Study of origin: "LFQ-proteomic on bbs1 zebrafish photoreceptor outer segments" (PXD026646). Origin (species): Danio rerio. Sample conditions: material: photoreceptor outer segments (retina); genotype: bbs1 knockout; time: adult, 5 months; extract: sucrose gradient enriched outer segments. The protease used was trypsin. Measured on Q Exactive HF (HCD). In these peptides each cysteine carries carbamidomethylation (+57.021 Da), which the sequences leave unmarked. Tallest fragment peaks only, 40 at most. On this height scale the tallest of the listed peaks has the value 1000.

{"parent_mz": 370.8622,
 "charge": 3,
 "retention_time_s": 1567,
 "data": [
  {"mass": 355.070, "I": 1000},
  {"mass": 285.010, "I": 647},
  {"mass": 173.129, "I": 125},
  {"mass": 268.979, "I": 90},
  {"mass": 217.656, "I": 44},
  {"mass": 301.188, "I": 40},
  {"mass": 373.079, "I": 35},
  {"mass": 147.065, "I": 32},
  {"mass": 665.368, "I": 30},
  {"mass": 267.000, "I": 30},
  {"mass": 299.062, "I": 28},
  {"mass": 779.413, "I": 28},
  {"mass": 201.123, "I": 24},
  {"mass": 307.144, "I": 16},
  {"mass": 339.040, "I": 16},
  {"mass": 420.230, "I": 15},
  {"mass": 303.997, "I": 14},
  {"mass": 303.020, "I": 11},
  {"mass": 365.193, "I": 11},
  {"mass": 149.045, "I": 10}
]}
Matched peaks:
301.188	y3 +PGK
665.368	y7
779.413	y8 +N
201.123	b2 +TV
173.129	a2
365.193	parent-NH3(3+)
Peptide call: TVMNGGLHPGK - highly likely
Mods: none
Chemical formula: C47H79N15O14S
Monoisotopic mass: 1109.5652 Da
Cleavages seen: 4 of 10
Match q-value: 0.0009
Neutral mass: 1109.565 Da
Stretches of unproven order: T1-V2, G5-H8, P9-K11